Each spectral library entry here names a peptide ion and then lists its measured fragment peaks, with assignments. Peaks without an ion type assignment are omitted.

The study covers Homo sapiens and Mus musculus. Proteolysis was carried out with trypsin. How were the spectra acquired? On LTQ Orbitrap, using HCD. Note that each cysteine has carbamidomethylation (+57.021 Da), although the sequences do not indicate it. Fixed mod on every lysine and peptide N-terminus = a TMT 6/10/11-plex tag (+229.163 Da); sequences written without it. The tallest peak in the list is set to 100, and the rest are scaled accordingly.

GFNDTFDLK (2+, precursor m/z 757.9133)
<peaks>
120.081  13 (imm(F)),
230.170  100 (whole tag),
259.196  5 (a(1)),
287.191  15 (b(1)),
376.275  41 (y(1)),
406.265  11 (a(2)),
434.260  7 (b(2)),
489.359  47 (y(2)),
520.308  4 (a(3)),
548.302  8 (b(3)),
604.385  8 (y(3)),
663.328  44 (b(4)),
736.381  3 (a(5)),
748.909  3 (p-H2O(2+)),
751.453  9 (y(4)),
764.376  11 (b(5)),
852.500  14 (y(5)),
883.449  7 (a(6)),
911.444  7 (b(6)),
967.528  3 (y(6)),
1008.460  3 (b(7)-H2O),
1009.444  3 (b(7)-NH3),
1026.470  44 (b(7)),
1081.569  3 (y(7)),
1139.553  4 (b(8))
</peaks>
Posterior probability: 0.99

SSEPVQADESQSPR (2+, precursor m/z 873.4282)
<peaks>
112.087  7 (imm(R-NH3)),
158.092  12 (y(1)-NH3),
169.133  15 (int(PV-CO)),
175.119  32 (y(1)),
197.128  10 (int(PV)),
216.098  8 (int(SQ)),
230.170  79 (whole tag),
245.077  9 (int(DE)),
255.145  65 (y(2)-NH3),
272.171  35 (y(2)),
289.207  22 (a(1)),
315.129  10 (int(QAD)),
317.202  37 (b(1)),
325.187  28 (int(PVQ)),
342.177  18 (y(3)-NH3),
359.204  13 (y(3)),
376.239  25 (a(2)),
386.224  8 (b(2)-H2O),
396.224  7 (int(PVQA)),
404.234  42 (b(2)),
487.265  9 (y(4)),
505.282  69 (a(3)),
511.250  16 (int(PVQAD)),
515.266  8 (b(3)-H2O),
533.277  100 (b(3)),
574.294  49 (y(5)),
630.329  30 (b(4)),
640.293  8 (int(PVQADE)),
685.325  14 (y(6)-H2O),
701.402  24 (a(5)),
703.336  97 (y(6)),
729.397  42 (b(5)),
818.362  14 (y(7)),
829.460  8 (a(6)),
857.455  30 (b(6)),
889.399  17 (y(8)),
928.493  11 (b(7)),
1000.430  9 (y(9)-NH3),
1017.458  16 (y(9)),
1043.519  30 (b(8)),
1116.526  8 (y(10)),
1172.561  9 (b(9)),
1213.578  78 (y(11)),
1342.619  7 (y(12)),
1429.651  13 (y(13))
</peaks>
Posterior probability: 0.99

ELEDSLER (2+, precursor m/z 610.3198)
<peaks>
112.087  5 (imm(R-NH3)),
158.092  15 (y(1)-NH3),
173.128  7 (int(SL-CO)),
175.119  96 (y(1)),
201.123  6 (int(SL)),
215.139  4 (int(LE-CO)),
230.170  42 (whole tag),
243.134  10 (int(LE)),
287.135  14 (y(2)-NH3),
304.161  7 (y(2)),
331.218  19 (a(1)),
358.161  6 (int(LED)),
359.213  39 (b(1)),
400.219  5 (y(3)-NH3),
417.245  4 (y(3)),
444.302  6 (a(2)),
445.193  4 (int(LEDS)),
472.297  19 (b(2)),
486.266  5 (y(4)-H2O),
487.251  4 (y(4)-NH3),
504.277  93 (y(4)),
573.344  6 (a(3)),
601.339  25 (b(3)),
602.277  5 (y(5)-NH3),
619.304  17 (y(5)),
716.366  100 (b(4)),
748.345  8 (y(6)),
775.402  12 (a(5)),
785.387  20 (b(5)-H2O),
803.397  66 (b(5)),
861.430  27 (y(7)),
888.486  12 (a(6)),
898.471  6 (b(6)-H2O),
916.481  16 (b(6)),
1017.528  3 (a(7)),
1045.518  8 (b(7))
</peaks>
Posterior probability: 0.99

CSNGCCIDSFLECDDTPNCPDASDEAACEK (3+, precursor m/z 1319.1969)
<peaks>
120.081  21 (imm(F)),
133.043  26 (imm(C(cam))),
184.108  12 (int(PN-CO)),
212.102  84 (int(PN)),
213.086  27 (int(PD)),
217.081  10 (int(DT)),
230.170  100 (whole tag),
275.080  11 (int(NC)),
276.064  14 (int(CD)),
284.124  21 (int(PDA)),
332.108  11 (int(DDT)),
362.205  18 (a(1)),
372.133  70 (int(PNC)),
373.117  24 (int(CPD)),
376.275  81 (y(1)),
390.201  33 (b(1)),
391.091  20 (int(CDD)),
477.232  18 (b(2)),
486.182  16 (int(PDASD)),
492.139  10 (int(CDDT)),
505.318  44 (y(2)),
563.280  11 (a(3)),
584.212  10 (int(PNCPD)),
591.275  41 (b(3)),
648.296  28 (b(4)),
665.348  100 (y(3)),
736.385  90 (y(4)),
780.331  34 (a(5)),
807.422  73 (y(5)),
808.326  52 (b(5)),
918.453  20 (y(6)-H2O),
936.464  50 (y(6)),
940.361  43 (a(6)),
968.356  63 (b(6)),
1051.490  39 (y(7)),
1053.446  20 (a(7)),
1081.440  24 (b(7)),
1138.522  56 (y(8)),
1179.443  11 (b(8)-NH3),
1196.467  91 (b(8)),
1209.559  46 (y(9)),
1255.503  10 (a(9)),
1265.488  23 (b(9)-H2O),
1283.498  36 (b(9)),
1324.585  11 (y(10)),
1402.571  18 (a(10)),
1412.554  11 (b(10)-H2O),
1413.554  12 (b(10)-H2O+i),
1421.637  70 (y(11)),
1430.566  22 (b(10)),
1543.648  10 (b(11)),
1544.652  11 (b(11)+i)
</peaks>
Posterior probability: 0.99

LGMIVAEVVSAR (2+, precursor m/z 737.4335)
<peaks>
112.087  3 (imm(R-NH3)),
158.092  13 (y(1)-NH3),
159.076  4 (int(SA)),
171.113  3 (int(VA)),
175.119  46 (y(1)),
201.087  8 (int(AE)),
229.129  6 (y(2)-NH3),
230.170  91 (whole tag),
246.156  7 (y(2)),
300.155  13 (int(VAE)),
302.153  8 (int(GMI)),
315.259  27 (a(1)),
316.161  13 (y(3)-NH3),
333.188  7 (y(3)),
343.254  25 (b(1)),
399.224  7 (int(VAEV)),
400.276  25 (b(2)),
401.221  4 (int(GMIV)),
413.239  3 (int(IVAE)),
415.231  5 (y(4)-NH3),
432.256  7 (y(4)),
503.321  17 (a(3)),
531.319  65 (b(3)),
616.405  11 (a(4)),
644.400  54 (b(4)),
660.367  7 (y(6)),
715.473  4 (a(5)),
728.430  6 (p-H2O(2+)),
731.404  19 (y(7)),
743.468  46 (b(5)),
814.505  37 (b(6)),
830.472  27 (y(8)),
915.552  8 (a(7)),
943.549  100 (b(7)),
1014.620  4 (a(8)),
1042.615  27 (b(8)),
1074.595  13 (y(10)),
1113.606  3 (y(11)-H2O),
1131.617  73 (y(11)),
1141.684  8 (b(9)),
1210.704  3 (b(10)-H2O)
</peaks>
Posterior probability: 0.99